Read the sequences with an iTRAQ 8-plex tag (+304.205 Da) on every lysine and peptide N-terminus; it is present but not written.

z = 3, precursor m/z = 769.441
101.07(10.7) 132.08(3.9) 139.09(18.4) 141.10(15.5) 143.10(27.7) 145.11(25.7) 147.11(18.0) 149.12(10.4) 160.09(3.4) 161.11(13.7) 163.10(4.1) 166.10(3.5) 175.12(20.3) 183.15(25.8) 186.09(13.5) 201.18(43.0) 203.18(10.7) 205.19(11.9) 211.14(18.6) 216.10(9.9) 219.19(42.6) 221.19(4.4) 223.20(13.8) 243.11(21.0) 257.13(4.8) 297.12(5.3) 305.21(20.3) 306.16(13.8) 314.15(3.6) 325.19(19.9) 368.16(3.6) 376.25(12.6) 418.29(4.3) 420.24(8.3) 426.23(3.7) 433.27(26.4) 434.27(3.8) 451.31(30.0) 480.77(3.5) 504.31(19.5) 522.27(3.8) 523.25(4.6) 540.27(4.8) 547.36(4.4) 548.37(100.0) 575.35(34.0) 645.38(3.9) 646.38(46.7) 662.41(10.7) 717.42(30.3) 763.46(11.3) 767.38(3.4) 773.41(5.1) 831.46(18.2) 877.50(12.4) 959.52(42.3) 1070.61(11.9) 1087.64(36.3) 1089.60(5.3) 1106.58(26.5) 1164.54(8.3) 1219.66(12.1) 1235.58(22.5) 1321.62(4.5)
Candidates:
1. QAAAANQFIPLNTNPK, 0.99
Chemical formula: C89[13C]14H168N28[15N]2O29
Intensity explained: 61%
Order taken from the database: P10-L11
Assigned peaks:
ion	m/z
y1	451.31
y2	548.37
y3	662.41
y4	763.46
y5	877.50
y7	1087.64
b1	433.27
b2	504.31
b3	575.35
b4	646.38
b5	717.42
b6	831.46
b7	959.52
b8	1106.58
b9	1219.66
y3-NH3	645.38
y7-NH3	1070.61
a3	547.36
IP-CO internal	183.15
AN internal	186.09
IP internal	211.14
NT internal	216.10
NQ internal	243.11
AAN internal	257.13
ANQ internal	314.15
PLN internal	325.19
PLNT internal	426.23
PLNTN internal	540.27
immonium Q	101.07
tag ion	305.21

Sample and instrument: The sample derives from Acanthochromis polyacanthus. Sample conditions: material: whole brain; time: juvenile, 5 weeks old; extract: protein, tryptic peptides, SCX fractionated; mixed channels: control and elevated CO2 (short-term, long-term, inter-generational) for sensitive and tolerant parental phenotypes. Enzyme used for proteolysis: trypsin. Spectrometer: Q Exactive HF.